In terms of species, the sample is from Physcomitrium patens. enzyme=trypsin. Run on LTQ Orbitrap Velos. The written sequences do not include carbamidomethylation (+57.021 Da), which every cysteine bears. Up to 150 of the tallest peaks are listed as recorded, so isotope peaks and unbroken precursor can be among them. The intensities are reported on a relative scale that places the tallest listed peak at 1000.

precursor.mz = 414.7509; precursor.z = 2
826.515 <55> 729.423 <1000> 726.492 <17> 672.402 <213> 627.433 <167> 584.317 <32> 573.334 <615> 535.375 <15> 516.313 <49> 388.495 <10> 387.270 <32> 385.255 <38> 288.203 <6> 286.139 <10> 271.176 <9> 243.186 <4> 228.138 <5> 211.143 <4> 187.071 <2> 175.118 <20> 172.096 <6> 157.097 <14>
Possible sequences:
* VGVGEVIR - 0.99
Modified residues: none
Error: +0.9 ppm
Cleavages seen: 7 of 7
Source protein: peptidylprolyl isomerase (LOC112287365, A0A2K1L6P4)
Position in protein: 156-163
Measured neutral mass: 827.487 Da
Residues the ladder does not order: none
Annotation:
157.097,b2
175.118,y1
187.071,int GE
271.176,y2-NH3
286.139,int VGE
288.203,y2
387.270,y3
516.313,y4
573.334,y5
672.402,y6
729.423,y7